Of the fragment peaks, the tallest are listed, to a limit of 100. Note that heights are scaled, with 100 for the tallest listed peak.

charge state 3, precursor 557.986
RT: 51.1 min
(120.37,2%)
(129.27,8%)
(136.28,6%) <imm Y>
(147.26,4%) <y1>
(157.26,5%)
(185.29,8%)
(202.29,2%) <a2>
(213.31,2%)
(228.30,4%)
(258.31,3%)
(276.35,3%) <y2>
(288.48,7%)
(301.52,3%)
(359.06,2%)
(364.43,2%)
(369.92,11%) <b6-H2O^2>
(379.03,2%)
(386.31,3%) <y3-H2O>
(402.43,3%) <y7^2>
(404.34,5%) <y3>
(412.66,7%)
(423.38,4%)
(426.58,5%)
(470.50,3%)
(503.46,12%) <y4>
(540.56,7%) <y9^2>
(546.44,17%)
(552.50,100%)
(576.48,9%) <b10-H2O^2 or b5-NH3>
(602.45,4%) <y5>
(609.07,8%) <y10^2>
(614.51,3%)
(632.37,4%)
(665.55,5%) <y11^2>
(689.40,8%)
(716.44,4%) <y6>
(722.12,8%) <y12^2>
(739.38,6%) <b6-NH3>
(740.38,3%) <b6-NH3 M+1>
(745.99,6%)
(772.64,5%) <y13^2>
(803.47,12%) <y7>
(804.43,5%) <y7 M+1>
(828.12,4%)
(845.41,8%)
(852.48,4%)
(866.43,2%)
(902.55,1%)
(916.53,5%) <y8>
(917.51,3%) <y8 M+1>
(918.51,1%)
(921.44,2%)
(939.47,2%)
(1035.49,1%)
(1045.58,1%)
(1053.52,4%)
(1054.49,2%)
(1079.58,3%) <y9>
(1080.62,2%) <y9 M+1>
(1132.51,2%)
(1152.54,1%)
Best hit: QTLLHYISNVVKEK
Confidence in the match: 0.99
Mods: none | Formula: C76H126N20O22 | Monoisotopic mass: 1670.9356 Da | Explained intensity: 36% | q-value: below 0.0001 | Protein's organism: Mus musculus | Observed mass: 1670.936 Da

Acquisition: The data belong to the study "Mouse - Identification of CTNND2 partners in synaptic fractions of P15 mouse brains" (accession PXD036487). The origin of the sample is Mus musculus. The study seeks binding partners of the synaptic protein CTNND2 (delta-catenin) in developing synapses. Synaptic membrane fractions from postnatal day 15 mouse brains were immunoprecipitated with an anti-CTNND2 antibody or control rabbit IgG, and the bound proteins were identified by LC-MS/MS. Sample details: strain: Swiss; material: brain synaptic membrane fraction; time: postnatal day 15. The peptides result from digestion with trypsin. The peptide ions were fragmented by HCD; the mass spectrometer was Orbitrap Fusion. Fragment masses are of low resolution, good to about 0.5 m/z.